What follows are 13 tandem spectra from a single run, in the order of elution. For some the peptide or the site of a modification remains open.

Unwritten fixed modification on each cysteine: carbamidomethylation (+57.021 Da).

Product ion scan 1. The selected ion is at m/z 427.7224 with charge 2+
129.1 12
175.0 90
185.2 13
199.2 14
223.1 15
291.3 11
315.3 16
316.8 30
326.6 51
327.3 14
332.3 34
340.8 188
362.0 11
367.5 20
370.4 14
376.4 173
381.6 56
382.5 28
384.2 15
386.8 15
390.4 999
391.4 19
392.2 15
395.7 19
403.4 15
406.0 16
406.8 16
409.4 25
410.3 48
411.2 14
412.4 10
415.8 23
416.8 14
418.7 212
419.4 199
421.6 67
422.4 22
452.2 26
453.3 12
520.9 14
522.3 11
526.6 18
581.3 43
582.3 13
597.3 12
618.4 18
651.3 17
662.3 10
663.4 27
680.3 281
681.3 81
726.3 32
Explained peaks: no assignments
Leading candidate: not identified

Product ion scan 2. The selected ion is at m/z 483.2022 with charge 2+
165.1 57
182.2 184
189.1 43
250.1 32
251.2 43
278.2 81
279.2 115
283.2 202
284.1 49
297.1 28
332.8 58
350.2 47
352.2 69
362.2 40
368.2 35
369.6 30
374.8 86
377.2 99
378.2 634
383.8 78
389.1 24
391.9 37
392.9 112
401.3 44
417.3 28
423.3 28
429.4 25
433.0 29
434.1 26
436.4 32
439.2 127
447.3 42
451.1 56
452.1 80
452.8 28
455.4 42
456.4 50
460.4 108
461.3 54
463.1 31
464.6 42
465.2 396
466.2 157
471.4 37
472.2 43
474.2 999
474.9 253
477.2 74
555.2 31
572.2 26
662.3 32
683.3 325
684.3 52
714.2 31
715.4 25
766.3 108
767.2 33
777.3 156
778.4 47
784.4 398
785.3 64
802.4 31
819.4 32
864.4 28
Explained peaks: 182.2 -> y1 +Y, 283.2 -> y2 +T, 662.3 -> y6, 777.3 -> y7 +D, 864.4 -> y8 +S, 189.1 -> b2 +TS, 555.2 -> b5 +DNH, 278.2 -> b5(2+), 683.3 -> b7 +GA, 784.4 -> b8 +T, 392.9 -> b8(2+), 766.3 -> b8-H2O, 474.2 -> parent-H2O(2+), 684.3 -> b7 iso1, 767.2 -> b8-H2O iso1, 778.4 -> y7 iso1, 785.3 -> b8 iso1
Leading candidate: TSDNHGATY
Match confidence: fairly confident
Also possible: nothing close
Formula: C39H56N12O17; Error: +1.3 ppm; Explained intensity: 45%; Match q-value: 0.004; Protein match: Hemopexin (HPX, P02790); Order taken from the database: N4-H5, G6-A7

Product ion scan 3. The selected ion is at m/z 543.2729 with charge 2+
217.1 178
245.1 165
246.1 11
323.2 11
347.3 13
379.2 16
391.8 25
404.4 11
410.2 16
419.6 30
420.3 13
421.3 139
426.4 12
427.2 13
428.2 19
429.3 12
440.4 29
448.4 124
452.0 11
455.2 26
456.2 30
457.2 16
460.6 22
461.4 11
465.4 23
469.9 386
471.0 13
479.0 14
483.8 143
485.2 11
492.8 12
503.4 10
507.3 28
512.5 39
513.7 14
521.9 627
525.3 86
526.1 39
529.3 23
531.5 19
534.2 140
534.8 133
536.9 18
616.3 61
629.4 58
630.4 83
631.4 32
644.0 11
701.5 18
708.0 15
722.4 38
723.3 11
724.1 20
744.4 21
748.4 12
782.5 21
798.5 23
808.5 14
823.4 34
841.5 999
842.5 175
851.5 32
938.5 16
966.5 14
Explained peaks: 616.3 -> y5, 841.5 -> y7 +PQ, 217.1 -> a2, 245.1 -> b2 or y2, 421.3 -> y7(2+) or b7(2+), 469.9 -> y8-H2O(2+) or b4, 534.2 -> parent-H2O(2+), 842.5 -> y7 iso1
Leading candidate: EDPQHHPLL
Match confidence: tentative
Also possible: GGARLGAGGGSPE (doubtful)
More than one sequence is compatible with the scan.

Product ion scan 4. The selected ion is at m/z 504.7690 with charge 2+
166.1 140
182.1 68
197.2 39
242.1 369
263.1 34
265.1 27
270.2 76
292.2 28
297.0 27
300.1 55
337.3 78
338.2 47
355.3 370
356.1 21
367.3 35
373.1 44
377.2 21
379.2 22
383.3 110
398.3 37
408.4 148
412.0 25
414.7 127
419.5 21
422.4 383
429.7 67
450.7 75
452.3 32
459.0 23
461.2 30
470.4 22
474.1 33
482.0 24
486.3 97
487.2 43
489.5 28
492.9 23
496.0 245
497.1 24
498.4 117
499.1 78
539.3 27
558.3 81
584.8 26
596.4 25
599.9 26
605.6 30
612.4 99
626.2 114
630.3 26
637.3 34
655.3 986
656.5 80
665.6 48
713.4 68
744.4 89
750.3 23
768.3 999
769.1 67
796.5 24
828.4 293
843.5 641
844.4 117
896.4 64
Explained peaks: 166.1 -> y1 +F, 265.1 -> y2 +V, 379.2 -> y4 +GG, 539.3 -> y5 +C, 626.2 -> y6 +S, 270.2 -> b2 +RI, 383.3 -> b3 +I, 470.4 -> b4 +S, 630.3 -> b5 +C, 744.4 -> b7 +GG, 843.5 -> b8 +V, 422.4 -> b8(2+), 452.3 -> b4-H2O, 612.4 -> b5-H2O, 242.1 -> a2, 355.3 -> a3, 496.0 -> parent-H2O(2+), 844.4 -> b8 iso1
Leading candidate: RIISCGGVF
Match confidence: fairly confident
Also possible: nothing close
Formula: C44H73N13O12S; Error: +1.2 ppm; Explained intensity: 40%; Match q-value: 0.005; Protein match: Cubilin (CUBN, O60494); Order taken from the database: R1-I2

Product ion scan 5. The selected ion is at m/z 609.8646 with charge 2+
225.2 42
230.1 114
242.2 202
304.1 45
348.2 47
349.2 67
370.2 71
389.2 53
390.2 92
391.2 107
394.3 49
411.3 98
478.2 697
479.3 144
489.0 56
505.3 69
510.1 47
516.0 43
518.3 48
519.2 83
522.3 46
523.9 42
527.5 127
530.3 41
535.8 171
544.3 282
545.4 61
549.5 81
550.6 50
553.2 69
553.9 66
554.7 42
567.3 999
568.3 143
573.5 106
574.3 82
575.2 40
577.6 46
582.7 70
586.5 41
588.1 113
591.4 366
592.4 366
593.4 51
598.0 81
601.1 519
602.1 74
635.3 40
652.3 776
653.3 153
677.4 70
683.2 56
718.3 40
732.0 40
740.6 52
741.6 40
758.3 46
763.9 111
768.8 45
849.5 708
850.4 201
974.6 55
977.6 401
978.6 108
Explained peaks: 567.3 -> y5, 849.5 -> y8 +PGQ, 977.6 -> y9 +K, 242.2 -> b2 +LQ, 370.2 -> b3 +K, 652.3 -> b6 +PGQ, 974.6 -> b9 +PPQ, 225.2 -> b2-NH3, 635.3 -> b6-NH3, 601.1 -> parent-H2O(2+), 568.3 -> y5 iso1, 653.3 -> b6 iso1, 850.4 -> y8 iso1, 978.6 -> y9 iso1
Leading candidate: LQKPGQPPQLL
Match confidence: confident
Also possible: nothing close
Formula: C56H95N15O15; Error: +1.2 ppm; Explained intensity: 48%; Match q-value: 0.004; Protein match: Immunoglobulin kappa variable 2D-29 (IGKV2D-29, A0A075B6S2); Order taken from the database: L1-Q2, P4-Q6, P7-Q9

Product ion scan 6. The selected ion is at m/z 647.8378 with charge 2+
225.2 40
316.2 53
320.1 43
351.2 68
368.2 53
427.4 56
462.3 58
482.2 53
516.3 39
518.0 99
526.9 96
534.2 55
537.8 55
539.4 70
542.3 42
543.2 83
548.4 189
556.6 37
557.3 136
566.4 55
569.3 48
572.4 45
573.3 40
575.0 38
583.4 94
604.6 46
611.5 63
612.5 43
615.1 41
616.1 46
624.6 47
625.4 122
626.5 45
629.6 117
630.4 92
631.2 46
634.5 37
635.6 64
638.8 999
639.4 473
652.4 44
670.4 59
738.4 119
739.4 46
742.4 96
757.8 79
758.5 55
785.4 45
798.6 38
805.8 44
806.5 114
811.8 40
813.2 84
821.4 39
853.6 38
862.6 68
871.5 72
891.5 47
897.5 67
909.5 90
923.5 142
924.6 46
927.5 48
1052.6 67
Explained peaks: 368.2 -> y2 +WY, 625.4 -> y4 +KE, 738.4 -> y5 +I, 923.5 -> y7 +GK, 462.3 -> y7(2+), 1052.6 -> y8 +E, 526.9 -> y8(2+), 583.4 -> y9(2+) +L, 557.3 -> b5, 670.4 -> b6 +I, 798.6 -> b7 +K, 927.5 -> b8 +E, 518.0 -> y8-H2O(2+), 225.2 -> b2-H2O, 539.4 -> b5-H2O, 652.4 -> b6-H2O, 909.5 -> b8-H2O, 548.4 -> b9-H2O(2+), 638.8 -> parent-H2O(2+), 626.5 -> y4 iso1, 739.4 -> y5 iso1, 924.6 -> y7 iso1
Leading candidate: ELEGKIKEWY
Match confidence: confident
Also possible: nothing close
Formula: C61H91N13O18; Error: +0.4 ppm; Explained intensity: 49%; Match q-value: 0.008; Protein match: Keratin, type I cytoskeletal 10 (KRT10, P13645); Order taken from the database: G4-K5, W9-Y10

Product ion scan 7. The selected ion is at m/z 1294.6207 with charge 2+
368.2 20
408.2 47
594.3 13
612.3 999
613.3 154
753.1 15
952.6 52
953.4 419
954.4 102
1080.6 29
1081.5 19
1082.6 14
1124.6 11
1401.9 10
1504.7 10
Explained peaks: no assignments
Leading candidate: not identified

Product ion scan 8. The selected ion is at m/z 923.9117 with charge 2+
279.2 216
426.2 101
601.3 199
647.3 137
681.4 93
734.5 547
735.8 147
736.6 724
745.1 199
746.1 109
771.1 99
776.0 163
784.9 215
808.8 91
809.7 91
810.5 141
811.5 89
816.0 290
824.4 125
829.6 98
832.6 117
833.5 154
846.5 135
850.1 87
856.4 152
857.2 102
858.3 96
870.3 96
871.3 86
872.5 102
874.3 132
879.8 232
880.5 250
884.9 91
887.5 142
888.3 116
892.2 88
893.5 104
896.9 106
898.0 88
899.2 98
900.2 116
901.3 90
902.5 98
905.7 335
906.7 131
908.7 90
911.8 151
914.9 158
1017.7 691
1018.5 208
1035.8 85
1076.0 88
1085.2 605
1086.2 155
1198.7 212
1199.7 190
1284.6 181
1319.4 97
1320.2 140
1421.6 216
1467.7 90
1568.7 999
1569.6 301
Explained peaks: 279.2 -> y2 +PY, 426.2 -> y3 +F, 681.4 -> y5 +RV, 810.5 -> y6 +E, 1467.7 -> y12, 734.5 -> y12(2+), 816.0 -> y13(2+) +Y, 1421.6 -> b12, 1568.7 -> b13 +F, 833.5 -> b14(2+) +P, 893.5 -> y7-H2O, 914.9 -> parent-H2O(2+), 811.5 -> y6 iso1, 1569.6 -> b13 iso1
Leading candidate: DTYPNDETTERVFPY
Match confidence: confident
Also possible: nothing close
Formula: C82H115N19O30; Error: +1.7 ppm; Explained intensity: 29%; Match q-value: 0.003; Protein match: Vesicular integral-membrane protein VIP36 (LMAN2, Q12907); Order taken from the database: D1-T2, P4-T9, R11-V12

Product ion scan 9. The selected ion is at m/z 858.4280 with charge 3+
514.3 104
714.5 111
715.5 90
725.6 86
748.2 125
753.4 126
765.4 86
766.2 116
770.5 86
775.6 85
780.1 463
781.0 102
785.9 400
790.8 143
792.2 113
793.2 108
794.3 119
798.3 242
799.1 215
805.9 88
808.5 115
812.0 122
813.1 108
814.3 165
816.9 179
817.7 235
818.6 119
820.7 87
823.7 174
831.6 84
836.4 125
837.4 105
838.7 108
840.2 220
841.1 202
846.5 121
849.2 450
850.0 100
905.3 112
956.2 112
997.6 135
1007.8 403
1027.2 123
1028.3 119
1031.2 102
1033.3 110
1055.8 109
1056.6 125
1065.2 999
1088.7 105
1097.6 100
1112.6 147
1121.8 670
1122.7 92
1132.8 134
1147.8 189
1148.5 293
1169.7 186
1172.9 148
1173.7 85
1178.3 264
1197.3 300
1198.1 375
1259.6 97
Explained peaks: 1007.8 -> y18(2+), 1065.2 -> y19(2+) +D, 1121.8 -> y20(2+) +I, 1178.3 -> y21(2+) +I, 785.9 -> y21(3+), 997.6 -> b18(2+), 1033.3 -> b19(2+) +A, 1132.8 -> b21(2+) +QA
Leading candidate: SMIIDGM(ox)TYPGIIKEKAEAQAQY
Match confidence: fairly confident
Also possible: nothing close
Formula: C113H181N27O37S2; Error: +2.7 ppm; Explained intensity: 27%; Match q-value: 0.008; Protein match: Inter-alpha-trypsin inhibitor heavy chain H4 (ITIH4, Q14624); Order taken from the database: S1-M2, G6-E18, Q20-A21, Q22-Y23

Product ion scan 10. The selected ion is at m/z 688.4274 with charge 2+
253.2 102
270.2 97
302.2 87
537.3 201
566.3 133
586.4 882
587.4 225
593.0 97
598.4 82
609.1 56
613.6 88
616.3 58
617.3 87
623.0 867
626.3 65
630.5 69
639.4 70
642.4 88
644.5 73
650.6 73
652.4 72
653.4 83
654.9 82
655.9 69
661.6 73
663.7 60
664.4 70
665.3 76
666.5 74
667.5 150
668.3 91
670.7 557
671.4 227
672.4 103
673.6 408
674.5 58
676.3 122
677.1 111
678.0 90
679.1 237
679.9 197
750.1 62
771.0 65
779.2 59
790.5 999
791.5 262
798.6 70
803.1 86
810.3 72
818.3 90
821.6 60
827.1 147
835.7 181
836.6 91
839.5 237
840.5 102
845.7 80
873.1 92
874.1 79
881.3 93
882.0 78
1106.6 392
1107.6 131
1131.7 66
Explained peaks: 586.4 -> y5, 839.5 -> y8 +PGV, 1106.6 -> y11 +PGL, 270.2 -> b2 +LR, 537.3 -> b5 +PGL, 790.5 -> b8 +PGV, 1131.7 -> b11 +PPF, 566.3 -> b11(2+), 623.0 -> b12(2+) +L, 253.2 -> b2-NH3, 616.3 -> b6-H2O, 617.3 -> b6-NH3, 587.4 -> y5 iso1, 791.5 -> b8 iso1, 840.5 -> y8 iso1, 1107.6 -> y11 iso1
Leading candidate: LRPGLPGVPPFLL
Match confidence: fairly confident
Also possible: nothing close
Formula: C68H110N16O14; Error: +1.1 ppm; Explained intensity: 48%; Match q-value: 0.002; Protein match: Putative hydrolase DDAH2 (DDAH2, O95865); Order taken from the database: L1-R2, P3-L5, P6-V8, P9-F11

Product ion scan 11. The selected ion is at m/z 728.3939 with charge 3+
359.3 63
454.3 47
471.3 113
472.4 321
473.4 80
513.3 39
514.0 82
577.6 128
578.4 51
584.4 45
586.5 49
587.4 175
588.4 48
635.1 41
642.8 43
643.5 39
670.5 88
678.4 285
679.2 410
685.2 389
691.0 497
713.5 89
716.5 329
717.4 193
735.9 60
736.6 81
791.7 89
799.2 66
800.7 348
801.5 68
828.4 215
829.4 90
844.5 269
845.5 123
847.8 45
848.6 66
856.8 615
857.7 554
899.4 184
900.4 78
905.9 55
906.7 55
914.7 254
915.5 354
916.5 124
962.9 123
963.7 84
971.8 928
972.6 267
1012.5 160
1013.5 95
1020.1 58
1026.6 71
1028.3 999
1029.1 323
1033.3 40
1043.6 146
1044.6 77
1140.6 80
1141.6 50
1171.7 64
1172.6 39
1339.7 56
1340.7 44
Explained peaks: 359.3 -> y3 +ARL, 472.4 -> y4 +L, 587.4 -> y5 +D, 716.5 -> y6 +E, 844.5 -> y7 +K, 915.5 -> y8 +A, 1043.6 -> y9 +Q, 1171.7 -> y10 +Q, 586.5 -> y10(2+), 642.8 -> y11(2+) +L, 678.4 -> y12(2+) +A, 735.9 -> y13(2+) +D, 800.7 -> y14(2+) +E, 914.7 -> y16(2+) +DL, 971.8 -> y17(2+) +N, 1028.3 -> y18(2+) +L, 471.3 -> b4, 584.4 -> b5 +L, 713.5 -> b6 +E, 828.4 -> b7 +D, 899.4 -> b8 +A, 1012.5 -> b9 +L, 1140.6 -> b10 +Q, 635.1 -> b11(2+) +Q, 1339.7 -> b12 +A, 670.5 -> b12(2+), 799.2 -> b14(2+) +KE, 513.3 -> y9-H2O(2+), 791.7 -> y14-H2O(2+), 856.8 -> y15(2+) or b15(2+), 473.4 -> y4 iso1, 588.4 -> y5 iso1, 717.4 -> y6 iso1, 829.4 -> b7 iso1, 845.5 -> y7 iso1, 900.4 -> b8 iso1, 916.5 -> y8 iso1, 1013.5 -> b9 iso1, 1044.6 -> y9 iso1, 1141.6 -> b10 iso1, 1172.6 -> y10 iso1, 1340.7 -> b12 iso1
Leading candidate: KLNDLEDALQQAKEDLARL
Match confidence: fairly confident
Also possible: nothing close
Formula: C93H159N27O33; Error: +0.2 ppm; Explained intensity: 68%; Order taken from the database: A17-L19

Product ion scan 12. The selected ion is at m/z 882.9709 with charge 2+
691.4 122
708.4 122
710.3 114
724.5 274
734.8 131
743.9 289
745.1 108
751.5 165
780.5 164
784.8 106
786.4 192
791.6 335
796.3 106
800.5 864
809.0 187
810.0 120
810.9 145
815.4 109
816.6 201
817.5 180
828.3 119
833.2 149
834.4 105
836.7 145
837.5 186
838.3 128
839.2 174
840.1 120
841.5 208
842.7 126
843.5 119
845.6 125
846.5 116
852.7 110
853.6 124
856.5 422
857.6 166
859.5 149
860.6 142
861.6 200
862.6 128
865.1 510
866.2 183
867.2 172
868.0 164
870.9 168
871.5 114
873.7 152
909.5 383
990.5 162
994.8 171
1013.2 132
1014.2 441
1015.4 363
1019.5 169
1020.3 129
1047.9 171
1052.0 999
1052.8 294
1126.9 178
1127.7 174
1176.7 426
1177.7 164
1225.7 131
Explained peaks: 856.5 -> y7, 1225.7 -> y11, 724.5 -> b8, 909.5 -> b10 +GQ, 800.5 -> b16(2+), 857.6 -> y7 iso1
Leading candidate: AKSPGVLAGQPFFDAIF
Match confidence: leaning
Also possible: nothing close

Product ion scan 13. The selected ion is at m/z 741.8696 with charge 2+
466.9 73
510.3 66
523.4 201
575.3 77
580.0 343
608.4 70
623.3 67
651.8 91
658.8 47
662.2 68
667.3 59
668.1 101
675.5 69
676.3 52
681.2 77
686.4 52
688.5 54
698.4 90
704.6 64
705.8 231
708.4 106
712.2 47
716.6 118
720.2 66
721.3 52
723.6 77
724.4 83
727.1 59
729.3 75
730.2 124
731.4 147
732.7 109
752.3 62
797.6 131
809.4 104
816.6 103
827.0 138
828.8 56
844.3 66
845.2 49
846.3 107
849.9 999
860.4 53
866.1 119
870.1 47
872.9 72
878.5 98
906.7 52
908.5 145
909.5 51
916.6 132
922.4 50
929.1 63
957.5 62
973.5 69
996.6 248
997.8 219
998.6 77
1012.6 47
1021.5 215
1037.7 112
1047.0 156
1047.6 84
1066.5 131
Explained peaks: 575.3 -> y5, 731.4 -> y7 +GV, 860.4 -> y8 +E, 973.5 -> y9 +L, 510.3 -> b5, 623.3 -> b6 +L, 752.3 -> b7 +E, 809.4 -> b8 +G, 908.5 -> b9 +V, 1037.7 -> b10 +E, 909.5 -> b9 iso1
Leading candidate: (pyro)-QGVLELEGVEGQEL
Match confidence: fairly confident
Also possible: nothing close
Formula: C64H103N15O25; Error: -0.2 ppm; Explained intensity: 13%; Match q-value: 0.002; Protein match: Agrin (AGRN, O00468); Order taken from the database: Q1-E5, G11-L14

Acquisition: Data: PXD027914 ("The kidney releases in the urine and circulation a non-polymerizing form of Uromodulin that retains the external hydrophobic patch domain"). Material from Homo sapiens was analysed. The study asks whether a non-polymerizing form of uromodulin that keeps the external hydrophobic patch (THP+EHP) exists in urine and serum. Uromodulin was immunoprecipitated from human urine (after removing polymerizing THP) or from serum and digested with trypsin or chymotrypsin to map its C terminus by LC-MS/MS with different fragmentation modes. Recorded for this sample: method: Orbitrap Fusion Lumos, chymotrypsin digest, CID. Digestion enzyme: chymotrypsin. The method of fragmentation was CID. The fragment scans are low resolution (about ±0.5 m/z).